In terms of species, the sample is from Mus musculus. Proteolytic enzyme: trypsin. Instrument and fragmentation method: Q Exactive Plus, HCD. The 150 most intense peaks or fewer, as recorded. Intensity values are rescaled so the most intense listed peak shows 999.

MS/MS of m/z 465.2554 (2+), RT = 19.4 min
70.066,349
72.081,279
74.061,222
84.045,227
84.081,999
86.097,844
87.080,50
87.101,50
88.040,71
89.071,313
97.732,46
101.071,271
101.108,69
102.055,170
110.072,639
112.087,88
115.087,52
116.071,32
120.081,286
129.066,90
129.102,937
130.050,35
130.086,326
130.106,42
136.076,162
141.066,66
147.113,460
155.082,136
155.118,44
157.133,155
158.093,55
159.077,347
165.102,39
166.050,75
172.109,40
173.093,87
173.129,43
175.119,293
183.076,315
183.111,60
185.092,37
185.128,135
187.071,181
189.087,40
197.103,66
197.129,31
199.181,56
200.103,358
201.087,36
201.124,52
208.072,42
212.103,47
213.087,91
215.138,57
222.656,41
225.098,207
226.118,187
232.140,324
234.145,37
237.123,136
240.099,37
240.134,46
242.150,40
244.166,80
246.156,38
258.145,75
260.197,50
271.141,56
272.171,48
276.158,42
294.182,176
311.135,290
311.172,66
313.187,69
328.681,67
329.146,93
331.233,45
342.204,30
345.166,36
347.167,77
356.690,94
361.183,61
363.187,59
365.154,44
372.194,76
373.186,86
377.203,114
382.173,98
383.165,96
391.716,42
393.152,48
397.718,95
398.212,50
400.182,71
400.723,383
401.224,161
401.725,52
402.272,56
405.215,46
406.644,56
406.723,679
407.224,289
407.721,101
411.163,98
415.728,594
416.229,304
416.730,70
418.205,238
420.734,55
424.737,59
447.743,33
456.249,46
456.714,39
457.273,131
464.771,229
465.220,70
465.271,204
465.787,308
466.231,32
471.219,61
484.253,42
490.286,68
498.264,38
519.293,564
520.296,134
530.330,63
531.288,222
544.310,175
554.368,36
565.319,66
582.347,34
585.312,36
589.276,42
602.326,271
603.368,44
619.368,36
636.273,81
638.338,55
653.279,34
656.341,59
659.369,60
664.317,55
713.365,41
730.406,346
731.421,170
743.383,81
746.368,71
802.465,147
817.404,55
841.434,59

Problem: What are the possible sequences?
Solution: AQAEQAALK (near certain)

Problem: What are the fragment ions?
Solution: 84.045: immonium E-H2O, 84.081: immonium K-NH3, 86.097: immonium L/I, 87.101: immonium L/I iso1, 101.071: immonium Q, 101.108: immonium K, 102.055: immonium E, 129.102: y1-H2O, 130.086: y1-NH3, 130.106: y1-H2O iso1, 147.113: y1, 172.109: a2, 183.076: b2-NH3, 200.103: b2, 260.197: y2, 271.141: b3, 331.233: y3, 382.173: b4-H2O, 400.182: b4, 402.272: y4, 420.734: y8-H2O^2, 456.249: p-H2O^2, 530.330: y5, 659.369: y6, 730.406: y7, 841.434: y8-NH3

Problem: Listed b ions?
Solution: b2, b3 and b4.

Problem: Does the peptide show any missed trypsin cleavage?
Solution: No missed sites.